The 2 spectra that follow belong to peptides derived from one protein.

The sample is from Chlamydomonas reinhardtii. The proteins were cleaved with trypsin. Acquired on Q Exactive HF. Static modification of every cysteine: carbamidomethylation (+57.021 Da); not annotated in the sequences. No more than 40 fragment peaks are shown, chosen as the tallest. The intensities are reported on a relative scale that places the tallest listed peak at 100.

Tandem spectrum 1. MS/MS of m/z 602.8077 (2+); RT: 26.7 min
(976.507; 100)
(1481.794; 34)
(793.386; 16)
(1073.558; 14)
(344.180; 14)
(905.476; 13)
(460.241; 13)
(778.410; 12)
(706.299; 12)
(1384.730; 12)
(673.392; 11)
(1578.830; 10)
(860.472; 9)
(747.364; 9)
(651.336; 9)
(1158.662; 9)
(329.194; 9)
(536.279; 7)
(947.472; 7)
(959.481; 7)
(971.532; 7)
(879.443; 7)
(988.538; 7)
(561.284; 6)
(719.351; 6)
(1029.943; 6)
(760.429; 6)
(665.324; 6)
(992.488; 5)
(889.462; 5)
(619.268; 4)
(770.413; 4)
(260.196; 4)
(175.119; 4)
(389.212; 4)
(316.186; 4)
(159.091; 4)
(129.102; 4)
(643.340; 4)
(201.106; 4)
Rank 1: MPPTIEFNQK
Confidence in the match: 99%
Could also be: none in contention
Peak identities: 129.102 y1-H2O+, 201.106 a2+, 344.180 internal TIE, 389.212 y3+, 536.279 y4+, 665.324 y5+, 778.410 y6+, 879.443 y7+, 959.481 y8-NH3+, 976.507 y8+, 1073.558 y9+

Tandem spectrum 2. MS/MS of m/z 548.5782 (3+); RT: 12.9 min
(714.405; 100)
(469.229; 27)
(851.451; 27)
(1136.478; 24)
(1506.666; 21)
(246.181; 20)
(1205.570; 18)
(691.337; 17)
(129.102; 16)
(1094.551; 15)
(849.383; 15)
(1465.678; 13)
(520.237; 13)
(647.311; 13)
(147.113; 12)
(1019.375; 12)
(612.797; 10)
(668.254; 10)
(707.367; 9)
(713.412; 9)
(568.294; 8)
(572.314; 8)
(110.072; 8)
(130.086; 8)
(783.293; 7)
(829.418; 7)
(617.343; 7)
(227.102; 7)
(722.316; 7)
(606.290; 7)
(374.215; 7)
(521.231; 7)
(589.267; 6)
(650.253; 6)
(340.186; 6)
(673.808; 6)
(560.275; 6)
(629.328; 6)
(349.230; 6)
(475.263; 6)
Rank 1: M(ox)DGTENEHPEIEVK
Confidence in the match: 99%
Could also be: none in contention
Peak identities: 110.072 imm. H, 129.102 y1-H2O+, 130.086 y1-NH3+, 147.113 y1+, 227.102 internal PE, 246.181 y2+, 340.186 internal PEI, 469.229 internal PEIE, 568.294 internal PEIEV, 617.343 y5+, 691.337 y12++, 714.405 y6+, 851.451 y7+, 1094.551 y9+, 1205.570 y10-H2O+

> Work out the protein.
Protein disulfide-isomerase (PDI, O48949).

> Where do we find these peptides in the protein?
MPPTIEFNQK (261-270), MDGTENEHPEIEVK (451-464).

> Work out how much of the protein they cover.
The protein has 532 residues and they cover 24 of them (5%).